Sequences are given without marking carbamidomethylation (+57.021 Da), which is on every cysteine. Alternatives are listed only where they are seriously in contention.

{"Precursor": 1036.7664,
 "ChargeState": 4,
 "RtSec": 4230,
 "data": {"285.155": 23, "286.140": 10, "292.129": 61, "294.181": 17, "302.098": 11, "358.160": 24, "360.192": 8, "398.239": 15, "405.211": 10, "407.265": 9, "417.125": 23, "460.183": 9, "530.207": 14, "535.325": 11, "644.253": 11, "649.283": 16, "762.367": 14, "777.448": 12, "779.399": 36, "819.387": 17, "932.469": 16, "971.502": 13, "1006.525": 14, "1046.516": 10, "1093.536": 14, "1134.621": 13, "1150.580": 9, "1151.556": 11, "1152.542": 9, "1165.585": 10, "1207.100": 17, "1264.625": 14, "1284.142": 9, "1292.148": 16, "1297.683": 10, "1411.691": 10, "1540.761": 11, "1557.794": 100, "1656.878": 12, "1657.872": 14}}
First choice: YQIDEIGINITDWGINLDEGDIVPYYKNDEIQLFK
Confidence: confident
Elemental formula: C190H283N43O61; Calculated mass: 4143.0365 Da; Mass error: +0.0 ppm; Explained intensity: 86%; Bonds covered: 20 of 34; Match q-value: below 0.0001; From protein: Exported protein, putative phage protein (VSAL_I1922, B6EGM7); Observed mass: 4143.036 Da
Peak labels:
m/z 1557.794: y12
m/z 292.129: b2
m/z 779.399: y12²⁺
m/z 358.160: int(IDE)
m/z 285.155: int(GIN)
m/z 417.125: int(DEGD)
m/z 294.181: y2
m/z 1207.100: y20²⁺
m/z 819.387: b7
m/z 1292.148: y22²⁺
m/z 649.283: b5
m/z 932.469: b8
m/z 398.239: int(IGIN)
m/z 1006.525: y8
m/z 762.367: b6
m/z 1093.536: y18²⁺
m/z 1657.872: y13 isotope
m/z 971.502: y16²⁺
m/z 1134.621: y9
m/z 777.448: y6
m/z 1656.878: y13
m/z 1540.761: y12-NH3
m/z 535.325: y4
m/z 302.098: int(DEG)
m/z 1297.683: y10
m/z 286.140: int(GDI)
m/z 1046.516: b9
m/z 405.211: b3
m/z 460.183: int(TDWG)
m/z 407.265: y3
m/z 360.192: int(VPY)

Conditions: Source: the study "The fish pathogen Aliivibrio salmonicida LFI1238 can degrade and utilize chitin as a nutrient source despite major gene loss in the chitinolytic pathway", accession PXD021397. Organism of origin: Aliivibrio salmonicida LFI1238. Sample conditions: strain: LFI1238; medium: minimal medium with 1% beta-chitin as sole carbon source; time: mid-exponential phase. The enzyme used for digestion was trypsin. Data were collected with HCD fragmentation on Q Exactive.